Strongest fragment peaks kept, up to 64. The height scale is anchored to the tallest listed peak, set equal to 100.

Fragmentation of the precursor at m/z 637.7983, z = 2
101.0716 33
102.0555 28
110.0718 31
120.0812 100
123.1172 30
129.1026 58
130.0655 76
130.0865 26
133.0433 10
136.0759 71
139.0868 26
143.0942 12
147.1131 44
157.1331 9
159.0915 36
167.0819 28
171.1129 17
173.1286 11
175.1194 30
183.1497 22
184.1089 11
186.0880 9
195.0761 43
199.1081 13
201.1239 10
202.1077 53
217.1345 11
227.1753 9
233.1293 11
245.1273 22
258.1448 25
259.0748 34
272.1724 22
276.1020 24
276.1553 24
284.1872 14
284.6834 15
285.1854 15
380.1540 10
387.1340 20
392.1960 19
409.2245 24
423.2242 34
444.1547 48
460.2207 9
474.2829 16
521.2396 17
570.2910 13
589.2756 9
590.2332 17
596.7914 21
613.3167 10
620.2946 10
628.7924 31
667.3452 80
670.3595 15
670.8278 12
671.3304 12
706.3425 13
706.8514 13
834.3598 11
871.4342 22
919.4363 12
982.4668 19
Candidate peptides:
1. QM[+15.9949]QGFPFFEK (confidence 99%)
Elemental formula: C60H83N13O16S
Matched intensity: 46%
Bond coverage: 7 of 9
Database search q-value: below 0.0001
Species: Ectocarpus siliculosus
Neutral mass: 1273.582 Da
Order not shown by the fragments: Q1-M2, G4-F5
Marked peaks: [(147.11, "y1+"), (276.16, "y2+"), (423.22, "y3+"), (570.29, "y4+"), (667.35, "y5+"), (871.43, "y7+"), (276.10, "b2+"), (129.10, "y1-H2O+"), (130.09, "y1-NH3+"), (258.14, "y2-H2O+"), (982.47, "y8-NH3+"), (259.07, "b2-NH3+"), (387.13, "b3-NH3+"), (444.15, "b4-NH3+"), (590.23, "b5-H2O+"), (834.36, "b7-H2O+"), (101.07, "a1+"), (628.79, "precursor-H2O++"), (392.20, "internal FPF"), (521.24, "internal PFFE"), (102.06, "imm. E"), (120.08, "imm. F")]

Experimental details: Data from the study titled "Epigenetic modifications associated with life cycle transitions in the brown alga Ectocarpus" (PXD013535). The sample under study is from Ectocarpus siliculosus. Sample details: strain: Ec32; material: histones from isolated nuclei; extract: acid-extracted histones, SDS-PAGE gel band, protease digest. Proteins were digested with trypsin. Fragmentation by HCD; spectra measured on Q Exactive HF-X.